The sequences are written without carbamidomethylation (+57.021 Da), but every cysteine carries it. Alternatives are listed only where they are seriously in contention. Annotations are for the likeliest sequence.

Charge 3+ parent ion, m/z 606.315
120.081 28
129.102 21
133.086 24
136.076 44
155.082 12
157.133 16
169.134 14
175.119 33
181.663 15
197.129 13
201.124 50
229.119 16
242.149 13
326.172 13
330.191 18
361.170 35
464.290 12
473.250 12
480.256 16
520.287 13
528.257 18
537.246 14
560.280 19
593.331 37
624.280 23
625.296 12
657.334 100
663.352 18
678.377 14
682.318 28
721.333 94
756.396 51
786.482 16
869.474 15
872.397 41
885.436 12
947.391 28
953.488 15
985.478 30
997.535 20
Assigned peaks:
175.119,y1
537.246,y5
624.280,y6
721.333,y7
361.170,y7(2+)
155.082,b2
464.290,b5
593.331,b6
756.396,b7
869.474,b8
997.535,b9
473.250,y5-64
560.280,y6-64
657.334,y7-64
326.172,int(PVE)
136.076,immonium Y
Call: PGLPVEYLQVPSASM[Oxidation]GR
How sure: almost certain, 99%
Modified residues: oxidation on M15
Molecular formula: C80H129N21O25S
Monoisotopic mass: 1815.9189 Da
Matched intensity: 52%
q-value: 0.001
Source protein: Diacylglycerol acyltransferase/mycolyltransferase Ag85C (fbpC, P9WQN9)
Protein's organism: Mycobacterium tuberculosis
Order not shown by the fragments: P1-G2, L3-V5, A13-G16

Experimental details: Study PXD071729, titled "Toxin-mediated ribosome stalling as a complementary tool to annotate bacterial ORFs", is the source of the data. Organism: Mycobacterium tuberculosis H37Rv. Cleavage enzyme: trypsin. Measurements were performed with Orbitrap Eclipse as the instrument.